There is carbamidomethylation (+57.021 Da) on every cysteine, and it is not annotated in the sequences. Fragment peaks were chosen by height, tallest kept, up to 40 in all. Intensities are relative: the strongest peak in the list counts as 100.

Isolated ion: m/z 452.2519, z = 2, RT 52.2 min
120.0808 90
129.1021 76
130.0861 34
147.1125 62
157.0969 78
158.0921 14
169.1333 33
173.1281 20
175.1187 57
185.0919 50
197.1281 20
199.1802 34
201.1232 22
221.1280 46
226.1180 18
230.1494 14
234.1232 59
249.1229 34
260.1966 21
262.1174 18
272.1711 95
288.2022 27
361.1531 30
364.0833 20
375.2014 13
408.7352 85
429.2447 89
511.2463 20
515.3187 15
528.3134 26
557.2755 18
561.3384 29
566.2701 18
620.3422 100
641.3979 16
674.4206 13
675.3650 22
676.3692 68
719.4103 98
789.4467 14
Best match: SPVCSLIK
Probability correct: 0.99
Elemental formula: C39H70N10O12S; Intensity explained: 40%; Measured neutral mass: 902.489 Da
Ions assigned:
ion	m/z
y1-H2O	129.1021
y1-NH3	130.0861
y1	147.1125
a2	157.0969
b2	185.0919
y2	260.1966
int(CSL)	361.1531
y7++	408.7352
int(PVCSL)	557.2755
y5	620.3422
y6	719.4103

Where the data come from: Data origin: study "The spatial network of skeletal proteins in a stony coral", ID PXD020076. Taxonomy: Stylophora pistillata. The proteins were cleaved with trypsin. Which instrument? Q Exactive HF.